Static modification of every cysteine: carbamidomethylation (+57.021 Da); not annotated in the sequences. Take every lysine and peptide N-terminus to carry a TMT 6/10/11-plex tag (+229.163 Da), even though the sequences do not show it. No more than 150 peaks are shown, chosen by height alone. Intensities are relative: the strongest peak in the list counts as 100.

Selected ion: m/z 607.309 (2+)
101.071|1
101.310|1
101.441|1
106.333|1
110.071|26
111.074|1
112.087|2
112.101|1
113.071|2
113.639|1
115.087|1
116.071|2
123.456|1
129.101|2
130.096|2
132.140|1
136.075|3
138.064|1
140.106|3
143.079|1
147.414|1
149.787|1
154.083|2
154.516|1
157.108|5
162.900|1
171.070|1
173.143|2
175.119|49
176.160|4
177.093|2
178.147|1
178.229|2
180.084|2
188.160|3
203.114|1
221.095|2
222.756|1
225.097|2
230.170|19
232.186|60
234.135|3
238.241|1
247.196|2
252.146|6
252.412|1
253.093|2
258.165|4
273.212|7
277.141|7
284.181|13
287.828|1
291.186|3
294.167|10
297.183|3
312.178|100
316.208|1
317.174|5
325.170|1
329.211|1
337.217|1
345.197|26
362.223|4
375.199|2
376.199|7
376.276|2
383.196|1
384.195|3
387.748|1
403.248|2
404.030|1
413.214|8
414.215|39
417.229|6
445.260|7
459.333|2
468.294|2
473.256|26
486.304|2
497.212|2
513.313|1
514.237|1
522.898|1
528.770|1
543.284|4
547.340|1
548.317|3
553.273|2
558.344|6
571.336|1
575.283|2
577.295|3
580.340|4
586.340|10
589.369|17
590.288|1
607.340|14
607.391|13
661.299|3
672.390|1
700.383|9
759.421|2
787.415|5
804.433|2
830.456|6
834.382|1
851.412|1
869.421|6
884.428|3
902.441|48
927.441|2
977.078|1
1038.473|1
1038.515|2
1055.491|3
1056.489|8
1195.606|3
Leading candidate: DQINSDHR [near certain]
Formula: C46[13C]4H81N16[15N]O18
Calculated mass: 1212.6050 Da
Backbone bonds with an ion: 7 of 7
Ions assigned: 312.178 y2, 175.119 y1, 902.441 b6, 345.197 b1, 110.071 Imm-H, 473.256 b2, 230.170 tag ion, 586.340 b3, 294.167 y2-H2O, 700.383 b4, 445.260 a2, 558.344 a3, 869.421 y7, 787.415 b5, 157.108 y1-H2O, 884.428 b6-H2O, 112.087 Imm-R-NH3, 759.421 a5, 225.097 internal DH-CO, 253.093 internal DH, 497.212 y4-NH3, 672.390 a4, 851.412 y7-H2O, 514.237 y4, 101.071 Imm-Q, 111.074 Imm-H isotope

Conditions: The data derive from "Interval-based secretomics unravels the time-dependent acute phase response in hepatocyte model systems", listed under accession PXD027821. The sample material stems from Homo sapiens. Sample conditions: material: secretome (cell culture supernatant). Digestion: trypsin. These spectra were measured on Q Exactive.